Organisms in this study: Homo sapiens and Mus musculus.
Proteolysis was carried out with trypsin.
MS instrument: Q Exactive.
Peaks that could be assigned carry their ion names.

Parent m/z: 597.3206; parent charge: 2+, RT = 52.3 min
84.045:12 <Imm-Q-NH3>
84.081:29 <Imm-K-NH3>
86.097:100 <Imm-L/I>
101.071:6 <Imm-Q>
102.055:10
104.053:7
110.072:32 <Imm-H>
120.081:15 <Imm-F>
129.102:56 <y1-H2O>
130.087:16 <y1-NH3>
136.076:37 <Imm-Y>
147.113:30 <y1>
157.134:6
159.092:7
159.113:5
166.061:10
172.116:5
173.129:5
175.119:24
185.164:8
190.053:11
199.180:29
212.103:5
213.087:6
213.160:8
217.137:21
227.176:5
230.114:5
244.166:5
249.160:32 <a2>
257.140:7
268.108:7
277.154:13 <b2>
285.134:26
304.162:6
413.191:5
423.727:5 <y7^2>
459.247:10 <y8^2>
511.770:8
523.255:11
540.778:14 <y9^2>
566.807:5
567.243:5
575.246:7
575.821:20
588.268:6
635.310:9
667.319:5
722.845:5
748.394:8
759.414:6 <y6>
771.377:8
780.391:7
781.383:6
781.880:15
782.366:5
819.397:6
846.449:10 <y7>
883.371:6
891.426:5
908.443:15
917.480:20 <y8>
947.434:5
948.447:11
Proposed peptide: LYASHSQFIK (99%)
Mods: none; Molecular formula: C56H84N14O15; Theoretical neutral mass: 1192.6241 Da; Share of listed intensity explained: 52%; Backbone bonds with an ion: 5 of 9; Order taken from the database: H5-I9